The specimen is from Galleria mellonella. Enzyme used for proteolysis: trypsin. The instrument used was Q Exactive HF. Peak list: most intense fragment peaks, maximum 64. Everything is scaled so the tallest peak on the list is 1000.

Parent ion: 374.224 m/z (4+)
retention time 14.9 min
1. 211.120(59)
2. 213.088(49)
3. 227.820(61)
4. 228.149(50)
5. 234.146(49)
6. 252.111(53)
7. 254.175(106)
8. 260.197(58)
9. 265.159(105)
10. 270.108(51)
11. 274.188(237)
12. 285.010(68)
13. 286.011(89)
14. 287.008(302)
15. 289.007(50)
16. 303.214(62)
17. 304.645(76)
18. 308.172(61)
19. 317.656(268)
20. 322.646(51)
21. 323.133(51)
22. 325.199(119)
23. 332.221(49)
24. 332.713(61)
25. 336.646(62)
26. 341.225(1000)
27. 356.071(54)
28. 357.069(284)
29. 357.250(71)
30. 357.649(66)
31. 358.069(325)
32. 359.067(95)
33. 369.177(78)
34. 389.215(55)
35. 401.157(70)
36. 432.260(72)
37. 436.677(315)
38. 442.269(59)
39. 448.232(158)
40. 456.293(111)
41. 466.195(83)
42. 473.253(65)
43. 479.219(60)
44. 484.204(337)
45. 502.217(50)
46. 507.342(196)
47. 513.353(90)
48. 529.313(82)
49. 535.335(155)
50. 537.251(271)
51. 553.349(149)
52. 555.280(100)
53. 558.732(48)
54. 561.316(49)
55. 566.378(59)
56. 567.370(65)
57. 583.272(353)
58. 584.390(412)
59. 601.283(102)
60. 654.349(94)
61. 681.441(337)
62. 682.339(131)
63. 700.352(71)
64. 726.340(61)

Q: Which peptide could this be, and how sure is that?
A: EEKDVVIPARPLK
Assignment confidence: 99%
Runners-up: none

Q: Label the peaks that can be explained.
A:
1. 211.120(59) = none
2. 213.088(49) = none
3. 227.820(61) = y6³⁺
4. 228.149(50) = none
5. 234.146(49) = none
6. 252.111(53) = none
7. 254.175(106) = none
8. 260.197(58) = y2
9. 265.159(105) = none
10. 270.108(51) = none
11. 274.188(237) = none
12. 285.010(68) = none
13. 286.011(89) = none
14. 287.008(302) = none
15. 289.007(50) = none
16. 303.214(62) = none
17. 304.645(76) = none
18. 308.172(61) = none
19. 317.656(268) = none
20. 322.646(51) = none
21. 323.133(51) = none
22. 325.199(119) = internal-PAR
23. 332.221(49) = none
24. 332.713(61) = y6-NH3²⁺
25. 336.646(62) = none
26. 341.225(1000) = y6²⁺
27. 356.071(54) = none
28. 357.069(284) = none
29. 357.250(71) = y3
30. 357.649(66) = none
31. 358.069(325) = none
32. 359.067(95) = none
33. 369.177(78) = b3-H2O
34. 389.215(55) = none
35. 401.157(70) = none
36. 432.260(72) = none
37. 436.677(315) = none
38. 442.269(59) = internal-KDVV
39. 448.232(158) = none
40. 456.293(111) = none
41. 466.195(83) = none
42. 473.253(65) = none
43. 479.219(60) = none
44. 484.204(337) = b4-H2O
45. 502.217(50) = b4
46. 507.342(196) = none
47. 513.353(90) = y4
48. 529.313(82) = none
49. 535.335(155) = internal-PARPL
50. 537.251(271) = none
51. 553.349(149) = none
52. 555.280(100) = none
53. 558.732(48) = none
54. 561.316(49) = none
55. 566.378(59) = none
56. 567.370(65) = none
57. 583.272(353) = b5-H2O
58. 584.390(412) = y5
59. 601.283(102) = b5
60. 654.349(94) = none
61. 681.441(337) = y6
62. 682.339(131) = b6-H2O
63. 700.352(71) = b6
64. 726.340(61) = none